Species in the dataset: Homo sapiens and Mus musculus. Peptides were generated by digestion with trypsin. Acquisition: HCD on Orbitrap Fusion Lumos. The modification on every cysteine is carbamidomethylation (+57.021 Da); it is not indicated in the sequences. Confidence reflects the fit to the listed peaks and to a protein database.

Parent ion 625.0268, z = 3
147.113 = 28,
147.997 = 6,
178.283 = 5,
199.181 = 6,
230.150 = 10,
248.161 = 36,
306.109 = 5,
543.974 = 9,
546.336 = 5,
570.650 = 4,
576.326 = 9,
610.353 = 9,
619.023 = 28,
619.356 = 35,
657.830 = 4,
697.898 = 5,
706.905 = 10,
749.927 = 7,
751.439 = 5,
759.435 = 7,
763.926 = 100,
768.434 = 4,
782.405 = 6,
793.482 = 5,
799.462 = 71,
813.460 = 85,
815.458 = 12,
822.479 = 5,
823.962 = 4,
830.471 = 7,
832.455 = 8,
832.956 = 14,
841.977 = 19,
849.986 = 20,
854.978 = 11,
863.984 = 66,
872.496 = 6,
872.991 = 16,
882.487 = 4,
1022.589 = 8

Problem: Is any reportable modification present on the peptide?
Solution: Yep: acetylation on the N-terminus.

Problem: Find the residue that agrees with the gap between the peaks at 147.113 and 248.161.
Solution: A gap of 101.048 fits threonine (T), residue mass 101.048.

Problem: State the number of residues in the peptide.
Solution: Residues: 17.

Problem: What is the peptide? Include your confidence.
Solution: (ac)-ALPRLTGALRSFSNVTK, firm

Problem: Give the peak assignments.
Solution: 147.113 [y1], 230.150 [y2-18], 248.161 [y2], 546.336 [b10(2+)], 619.023 [prec-18(3+)], 619.356 [prec-17(3+)], 697.898 [b13-18(2+)], 706.905 [b13(2+)], 751.439 [b7], 763.926 [b14(2+)], 782.405 [y7], 813.460 [b15(2+)], 815.458 [y15-17(2+)], 822.479 [b8], 854.978 [b16-18(2+)], 863.984 [b16(2+)]

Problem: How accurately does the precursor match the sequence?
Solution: Theoretical m/z = 625.0267, thus error = +0.2 ppm.

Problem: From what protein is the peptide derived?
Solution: Activating signal cointegrator 1 complex subunit 3 (ASCC3, Q8N3C0, Homo sapiens), residues 2 to 18 (other genes whose proteins hold it: 1).

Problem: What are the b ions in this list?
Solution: b7, b8, b10, b13, b14, b15 and b16.